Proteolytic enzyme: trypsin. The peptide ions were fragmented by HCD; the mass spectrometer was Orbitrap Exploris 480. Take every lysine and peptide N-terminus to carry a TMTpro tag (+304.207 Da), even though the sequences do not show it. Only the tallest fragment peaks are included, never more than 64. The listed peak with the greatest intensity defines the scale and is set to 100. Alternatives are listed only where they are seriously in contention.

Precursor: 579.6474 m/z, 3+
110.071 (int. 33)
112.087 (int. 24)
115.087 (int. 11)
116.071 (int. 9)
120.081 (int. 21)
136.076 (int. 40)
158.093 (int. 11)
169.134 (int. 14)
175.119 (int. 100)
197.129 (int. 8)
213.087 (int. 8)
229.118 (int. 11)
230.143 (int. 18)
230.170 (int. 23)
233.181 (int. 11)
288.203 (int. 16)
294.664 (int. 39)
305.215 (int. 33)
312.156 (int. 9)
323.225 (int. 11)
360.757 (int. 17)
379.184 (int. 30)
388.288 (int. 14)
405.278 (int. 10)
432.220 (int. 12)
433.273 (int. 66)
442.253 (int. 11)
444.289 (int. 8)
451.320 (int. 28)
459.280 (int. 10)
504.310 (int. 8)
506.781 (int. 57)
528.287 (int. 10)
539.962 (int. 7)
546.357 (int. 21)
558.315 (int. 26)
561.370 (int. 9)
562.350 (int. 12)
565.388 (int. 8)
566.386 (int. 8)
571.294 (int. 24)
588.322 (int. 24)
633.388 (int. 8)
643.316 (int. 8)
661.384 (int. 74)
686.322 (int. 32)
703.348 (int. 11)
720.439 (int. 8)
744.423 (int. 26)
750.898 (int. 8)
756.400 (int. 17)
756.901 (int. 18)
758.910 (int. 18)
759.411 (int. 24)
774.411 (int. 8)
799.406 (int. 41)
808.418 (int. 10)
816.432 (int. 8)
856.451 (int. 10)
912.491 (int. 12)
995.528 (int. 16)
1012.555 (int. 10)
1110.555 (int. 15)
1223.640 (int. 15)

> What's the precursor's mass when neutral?
1735.920 Da [(m/z − 1.00728) × 3].

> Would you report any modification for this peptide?
Yes - oxidation on M4.

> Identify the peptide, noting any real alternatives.
QLDM(ox)ILDEQRR
Reliability: almost certain
Other contenders: -

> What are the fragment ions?
m/z 175.12: y1
m/z 661.38: b3
m/z 433.27: b1
m/z 799.41: y6-NH3
m/z 294.66: y4++
m/z 305.22: tag ion
m/z 686.32: y5-NH3
m/z 744.42: b4-CH4SO
m/z 558.32: parent-CH4SO+++
m/z 588.32: y4
m/z 571.29: y4-NH3
m/z 112.09: R-NH3 immonium
m/z 546.36: b2
m/z 230.14: y3++
m/z 912.49: y7-NH3
m/z 442.25: y3-NH3
m/z 229.12: internal LD
m/z 158.09: y1-NH3
m/z 703.35: y5
m/z 808.42: b4
m/z 459.28: y3
m/z 405.28: a1
m/z 1012.56: y8-CH4SO
m/z 633.39: a3
m/z 816.43: y6

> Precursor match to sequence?
Calculation gives m/z 579.6477, hence an error of -0.5 ppm.